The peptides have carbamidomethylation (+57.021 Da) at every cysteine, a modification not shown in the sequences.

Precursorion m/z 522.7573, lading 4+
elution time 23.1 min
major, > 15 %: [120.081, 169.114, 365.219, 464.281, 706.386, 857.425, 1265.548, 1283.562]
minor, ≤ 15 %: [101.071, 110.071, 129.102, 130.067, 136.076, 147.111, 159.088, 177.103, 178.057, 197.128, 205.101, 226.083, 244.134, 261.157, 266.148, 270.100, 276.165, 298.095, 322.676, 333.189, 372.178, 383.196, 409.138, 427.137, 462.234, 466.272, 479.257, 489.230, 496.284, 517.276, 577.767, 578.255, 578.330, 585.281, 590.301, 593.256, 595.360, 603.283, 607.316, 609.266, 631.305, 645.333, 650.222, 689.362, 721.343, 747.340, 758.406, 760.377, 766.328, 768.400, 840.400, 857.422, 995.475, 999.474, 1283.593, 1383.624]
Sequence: VPPAVNQVECHPGWQQNK
Conf.: 99%
Mods: only the fixed ones
Monoisotopic mass: 2087.0007 Da
Precursor mass error: -0.3 ppm
Explained intensity: 59%
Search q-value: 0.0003
Measured neutral mass: 2087.000 Da
Order taken from the database: V1-P2, P3-A4, C10-H11, G13-W14
Assignments: imm(Q) (101.071); imm(H) (110.071); y1-H2O (129.102); y1 (147.111); b2 (197.128); y2 (261.157); internal-PPA (266.148); internal-CH-CO (270.100); internal-CH (298.095); b4 (365.219); y6-NH3^2 (372.178); internal-ECH (427.137); b5 (464.281); y8-NH3^2 (489.230); y4 (517.276); y9^2 (577.767); b6 (578.330); internal-PPAVNQ (607.316); y16^3 (631.305); b7-NH3 (689.362); b7 (706.386); y12-NH3^2 (747.340); y6 (760.377); y7-NH3 (840.400); y7 (857.425); y10-H2O (1265.548); y10 (1283.562)

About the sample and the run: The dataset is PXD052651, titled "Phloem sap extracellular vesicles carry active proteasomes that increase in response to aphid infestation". Taxon: Cucumis melo var. momordica. The sample: material: phloem sap extracellular vesicles. The proteins had been digested by trypsin. Acquisition instrument: TripleTOF 5600.